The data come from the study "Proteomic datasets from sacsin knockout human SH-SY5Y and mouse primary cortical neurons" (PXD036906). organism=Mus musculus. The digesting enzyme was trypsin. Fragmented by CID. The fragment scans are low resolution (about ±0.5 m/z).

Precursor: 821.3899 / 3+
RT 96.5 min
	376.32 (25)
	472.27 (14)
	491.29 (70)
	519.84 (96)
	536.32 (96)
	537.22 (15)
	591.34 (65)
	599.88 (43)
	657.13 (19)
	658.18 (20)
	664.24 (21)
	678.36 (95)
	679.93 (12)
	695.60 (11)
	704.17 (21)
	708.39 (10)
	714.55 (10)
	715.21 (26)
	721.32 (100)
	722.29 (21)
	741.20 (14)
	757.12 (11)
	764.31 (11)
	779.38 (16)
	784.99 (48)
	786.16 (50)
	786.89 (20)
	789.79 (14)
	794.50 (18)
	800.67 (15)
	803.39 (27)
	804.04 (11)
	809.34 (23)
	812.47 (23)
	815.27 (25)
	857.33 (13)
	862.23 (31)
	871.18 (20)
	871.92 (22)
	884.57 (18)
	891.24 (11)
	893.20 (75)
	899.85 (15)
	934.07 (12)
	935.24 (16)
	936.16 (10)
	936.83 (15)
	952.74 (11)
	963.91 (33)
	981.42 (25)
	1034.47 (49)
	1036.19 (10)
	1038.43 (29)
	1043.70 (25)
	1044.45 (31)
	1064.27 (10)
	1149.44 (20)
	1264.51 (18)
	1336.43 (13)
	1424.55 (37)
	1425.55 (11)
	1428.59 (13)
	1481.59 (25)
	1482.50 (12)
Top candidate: [+229.1629]-TFLSPC[+57.0215]VDDC[+57.0215]GPYGQC[+57.0215]K[+229.1629]
Conf.: near certain
Chemical formula: C100[13C]8H166N24[15N]2O33S3
Calculated monoisotopic mass: 2461.1482 Da
Mass error: -0.1 ppm
Matched intensity: 65%
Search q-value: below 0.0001
Protein match: Transmembrane protein 8B (Tmem8b, B1AWJ5)
Organism: Mus musculus
Precursor neutral mass: 2461.148 Da
Stretches of unproven order: T1-L3, P5-C6
Annotation:
m/z 376.32: y1
m/z 491.29: y6^2+
m/z 519.84: y7^2+
m/z 536.32: y2
m/z 537.22: y2 iso1
m/z 591.34: b3
m/z 599.88: y8^2+
m/z 657.13: y9^2+
m/z 664.24: y3
m/z 678.36: b4
m/z 715.21: y10^2+
m/z 721.32: y4
m/z 722.29: y4 iso1
m/z 741.20: b11^2+
m/z 764.31: y11^2+
m/z 789.79: b12^2+
m/z 862.23: b13-18^2+
m/z 893.20: y13^2+
m/z 899.85: b14^2+
m/z 936.83: y14^2+
m/z 963.91: b15^2+
m/z 981.42: y6
m/z 1034.47: b7
m/z 1038.43: y7
m/z 1149.44: b8
m/z 1264.51: b9
m/z 1424.55: b10
m/z 1425.55: b10 iso1
m/z 1428.59: y10
m/z 1481.59: b11
m/z 1482.50: b11 iso1